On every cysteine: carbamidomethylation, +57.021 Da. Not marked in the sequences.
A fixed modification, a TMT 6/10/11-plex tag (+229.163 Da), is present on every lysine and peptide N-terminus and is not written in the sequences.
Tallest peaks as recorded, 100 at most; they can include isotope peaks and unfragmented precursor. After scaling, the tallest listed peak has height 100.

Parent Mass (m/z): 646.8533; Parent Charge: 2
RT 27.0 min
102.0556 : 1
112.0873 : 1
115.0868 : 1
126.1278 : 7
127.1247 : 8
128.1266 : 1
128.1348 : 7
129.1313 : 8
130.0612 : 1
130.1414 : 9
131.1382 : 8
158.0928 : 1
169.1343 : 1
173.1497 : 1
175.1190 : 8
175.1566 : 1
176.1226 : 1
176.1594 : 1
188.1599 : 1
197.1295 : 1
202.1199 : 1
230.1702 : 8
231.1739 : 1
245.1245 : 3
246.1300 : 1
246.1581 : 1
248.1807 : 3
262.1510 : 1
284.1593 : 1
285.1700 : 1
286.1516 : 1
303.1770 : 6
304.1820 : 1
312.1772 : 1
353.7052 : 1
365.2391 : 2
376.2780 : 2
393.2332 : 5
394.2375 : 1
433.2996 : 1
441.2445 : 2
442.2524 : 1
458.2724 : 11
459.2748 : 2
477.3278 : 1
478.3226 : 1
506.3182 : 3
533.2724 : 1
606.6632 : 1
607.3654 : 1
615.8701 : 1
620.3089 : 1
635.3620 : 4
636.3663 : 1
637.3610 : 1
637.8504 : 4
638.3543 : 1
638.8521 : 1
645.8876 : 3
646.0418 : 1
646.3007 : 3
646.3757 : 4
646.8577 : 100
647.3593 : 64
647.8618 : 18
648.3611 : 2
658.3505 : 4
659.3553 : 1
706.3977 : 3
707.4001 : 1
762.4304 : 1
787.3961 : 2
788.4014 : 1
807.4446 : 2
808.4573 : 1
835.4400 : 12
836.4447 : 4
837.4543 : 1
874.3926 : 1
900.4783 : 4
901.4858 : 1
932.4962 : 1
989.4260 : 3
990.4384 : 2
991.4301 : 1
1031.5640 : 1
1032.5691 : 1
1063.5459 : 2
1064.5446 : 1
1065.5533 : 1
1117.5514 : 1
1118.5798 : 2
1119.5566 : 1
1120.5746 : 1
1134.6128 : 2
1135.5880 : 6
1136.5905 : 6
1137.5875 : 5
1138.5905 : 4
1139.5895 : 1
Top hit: YLEAEPVSR
Conf.: very strong, 99%
Modifications: only the fixed ones | Formula: C55[13C]4H94N13[15N]O18 | Monoisotopic mass: 1291.6975 Da | Cleavages seen: 8 of 8 | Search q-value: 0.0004 | Measured neutral mass: 1291.692 Da
Explained peaks: 175.1190 (y1); 262.1510 (y2); 458.2724 (y4); 658.3505 (y6); 787.3961 (y7); 900.4783 (y8); 393.2332 (b1); 506.3182 (b2); 635.3620 (b3); 706.3977 (b4); 835.4400 (b5); 932.4962 (b6); 1031.5640 (b7); 158.0928 (y1-17); 245.1245 (y2-17); 441.2445 (y4-17); 365.2391 (a1); 478.3226 (a2); 607.3654 (a3); 807.4446 (a5); 637.8504 (precursor-18(2+)); 646.8577 (precursor(2+)); 169.1343 (internal PV-28); 197.1295 (internal PV); 284.1593 (internal PVS); 102.0556 (immonium E); 112.0873 (immonium R-17); 230.1702 (whole tag); 126.1278 (reporter); 127.1247 (reporter); 128.1266 (reporter); 128.1348 (reporter); 129.1313 (reporter); 130.1414 (reporter); 131.1382 (reporter); 176.1226 (y1+i); 231.1739 (whole tag+i); 246.1300 (y2-17+i); 394.2375 (b1+i); 459.2748 (y4+i); 636.3663 (b3+i); 638.3543 (precursor-18(2+)+i); 638.8521 (precursor-18(2+)+2i); 647.3593 (precursor(2+)+i); 647.8618 (precursor(2+)+2i); 648.3611 (precursor(2+)+3i); 659.3553 (y6+i); 707.4001 (b4+i); 788.4014 (y7+i); 836.4447 (b5+i); 837.4543 (b5+2i); 901.4858 (y8+i); 1032.5691 (b7+i)

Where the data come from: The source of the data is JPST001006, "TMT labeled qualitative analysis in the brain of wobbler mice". The sample derives from Mus musculus. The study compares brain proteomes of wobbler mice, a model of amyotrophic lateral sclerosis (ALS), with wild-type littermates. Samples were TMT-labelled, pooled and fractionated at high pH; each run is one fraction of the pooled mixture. Conditions of this sample: material: brain; tmt mix: wobbler and wild type; fraction: 5. Enzymatic digestion was performed using trypsin. Acquisition instrument: Q Exactive.